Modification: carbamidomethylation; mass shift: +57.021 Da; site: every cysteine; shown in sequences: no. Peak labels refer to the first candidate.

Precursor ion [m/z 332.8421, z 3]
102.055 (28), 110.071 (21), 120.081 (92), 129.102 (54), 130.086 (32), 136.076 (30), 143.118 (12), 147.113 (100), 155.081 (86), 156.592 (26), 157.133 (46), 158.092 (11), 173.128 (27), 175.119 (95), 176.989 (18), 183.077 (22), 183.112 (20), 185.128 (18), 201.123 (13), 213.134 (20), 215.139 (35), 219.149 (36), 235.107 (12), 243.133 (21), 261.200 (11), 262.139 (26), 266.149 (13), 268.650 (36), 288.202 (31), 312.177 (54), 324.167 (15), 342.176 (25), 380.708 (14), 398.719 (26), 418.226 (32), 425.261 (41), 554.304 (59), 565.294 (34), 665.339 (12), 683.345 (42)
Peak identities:
175.119 y1+ +R
312.177 y2+ +H
156.592 y2++
425.261 y3+ +L
213.134 y3++
554.304 y4+ +E
683.345 y5+ +E
342.176 y5++
398.719 y6++ +L
266.149 y6+++
158.092 y1-NH3+
268.650 y4-H2O++
665.339 y5-H2O+
183.077 b2-H2O+
102.055 a1+
110.071 Imm-H
Shortlist:
* EALEELHR, probability 99%
Molecular formula: C42H69N13O15; Bond coverage: 6 of 7; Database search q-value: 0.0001; Observed mass: 995.504 Da; Residues the ladder does not order: E1-A2

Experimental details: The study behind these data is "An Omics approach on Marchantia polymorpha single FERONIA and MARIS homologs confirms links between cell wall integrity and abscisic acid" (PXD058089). Organism(s): Marchantia polymorpha. Experimental condition: run type: fraction series; material: thallus with rhizoids; pooled conditions: Tak-1, Tak-2, Mpfer-1, Mpmri-1; extract: strong cation exchange fractionation; fraction: SCX fraction 7. enzyme=trypsin. Mass spectrometer: Q Exactive Plus. Fragmentation method: HCD.